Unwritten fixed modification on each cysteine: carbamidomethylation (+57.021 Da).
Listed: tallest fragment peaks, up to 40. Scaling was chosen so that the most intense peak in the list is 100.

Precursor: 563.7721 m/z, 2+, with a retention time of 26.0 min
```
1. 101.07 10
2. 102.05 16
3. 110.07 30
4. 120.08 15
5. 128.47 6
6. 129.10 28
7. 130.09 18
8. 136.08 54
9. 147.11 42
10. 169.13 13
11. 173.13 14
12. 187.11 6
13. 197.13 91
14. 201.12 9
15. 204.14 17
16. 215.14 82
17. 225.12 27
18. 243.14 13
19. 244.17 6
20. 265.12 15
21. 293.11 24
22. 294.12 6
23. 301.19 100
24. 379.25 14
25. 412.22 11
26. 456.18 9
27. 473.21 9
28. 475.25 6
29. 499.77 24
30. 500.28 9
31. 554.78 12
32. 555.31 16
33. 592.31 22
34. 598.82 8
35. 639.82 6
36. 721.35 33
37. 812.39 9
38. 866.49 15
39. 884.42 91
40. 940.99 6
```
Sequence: (+42.01)-SIYEYQPGK
ID confidence: 0.99
Also possible: none found
Modified residues: acetylation on the N-terminus
Protein match: Sorbin and SH3 domain-containing protein 1 (SORBS1, Q9BX66)
Species: Homo sapiens
Neutral mass: 1125.530 Da
Order not shown by the fragments: S1-I2, Y5-Q6
Ions assigned: 101.07: Imm-Q, 102.05: a1, 129.10: y1-18, 130.09: y1-17, 136.08: Imm-Y, 147.11: y1, 187.11: y2-17, 204.14: y2, 215.14: a2, 225.12: b2-18, 243.14: b2, 265.12: int. YE-28, 293.11: int. YE, 301.19: y3, 412.22: y4-17, 456.18: int. YEY, 592.31: y5, 721.35: y6, 884.42: y7

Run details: The biological material was derived from Homo sapiens. Proteins were cut into peptides with trypsin. The method of fragmentation was HCD.